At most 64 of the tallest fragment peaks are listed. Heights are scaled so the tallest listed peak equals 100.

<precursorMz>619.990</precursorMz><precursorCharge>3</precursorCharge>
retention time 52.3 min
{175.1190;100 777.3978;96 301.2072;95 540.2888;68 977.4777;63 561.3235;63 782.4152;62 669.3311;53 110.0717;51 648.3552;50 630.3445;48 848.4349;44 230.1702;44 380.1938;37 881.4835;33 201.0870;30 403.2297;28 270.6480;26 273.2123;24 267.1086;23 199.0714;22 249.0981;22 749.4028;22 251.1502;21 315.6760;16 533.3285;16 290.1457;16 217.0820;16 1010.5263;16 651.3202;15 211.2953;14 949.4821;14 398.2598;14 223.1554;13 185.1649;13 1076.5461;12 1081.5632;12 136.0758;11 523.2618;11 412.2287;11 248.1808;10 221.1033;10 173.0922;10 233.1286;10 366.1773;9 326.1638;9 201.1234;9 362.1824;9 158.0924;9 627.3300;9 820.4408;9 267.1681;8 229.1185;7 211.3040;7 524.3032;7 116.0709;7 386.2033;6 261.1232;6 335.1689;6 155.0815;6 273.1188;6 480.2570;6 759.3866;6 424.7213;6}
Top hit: [TMT6plex]-APYSEAEVIEHLDR 0.99
Modified residues: a TMT 6/10/11-plex tag on the N-terminus | Matched intensity: 92% | Cleavages seen: 13 of 13 | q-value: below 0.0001 | Residues whose order the peaks leave open: none
Ion assignments: 175.1190 is y1, 777.3978 is b5, 301.2072 is b1, 540.2888 is y4, 977.4777 is b7, 561.3235 is b3, 782.4152 is y6, 669.3311 is y5, 110.0717 is imm H, 648.3552 is b4, 630.3445 is b4-H2O, 848.4349 is b6, 230.1702 is whole tag, 380.1938 is IEH internal, 881.4835 is y7, 201.0870 is EA internal, 403.2297 is y3, 270.6480 is y4++, 273.2123 is a1, 267.1086 is EH internal, 199.0714 is SE-H2O internal, 249.0981 is EH-H2O internal, 749.4028 is a5, 251.1502 is HL internal, 533.3285 is a3, 290.1457 is y2, 217.0820 is SE internal, 1010.5263 is y8, 651.3202 is y5-H2O, 949.4821 is a7, 398.2598 is b2, 223.1554 is HL-CO internal, 1076.5461 is b8, 1081.5632 is y9, 136.0758 is imm Y, 523.2618 is y4-NH3, 173.0922 is EA-CO internal, 233.1286 is PY-CO internal, 366.1773 is HLD internal, 326.1638 is y5-H2O++, 201.1234 is EV-CO internal, 362.1824 is IEH-H2O internal, 158.0924 is y1-NH3, 820.4408 is a6, 229.1185 is EV internal, 386.2033 is y3-NH3, 261.1232 is PY internal, 335.1689 is y5++, 273.1188 is y2-NH3, 759.3866 is b5-H2O

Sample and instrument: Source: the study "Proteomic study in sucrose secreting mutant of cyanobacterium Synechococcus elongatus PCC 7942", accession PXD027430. Sample from Synechococcus elongatus PCC 7942 = FACHB-805. Proteins were cut into peptides with trypsin. For these measurements the instrument was Q Exactive HF.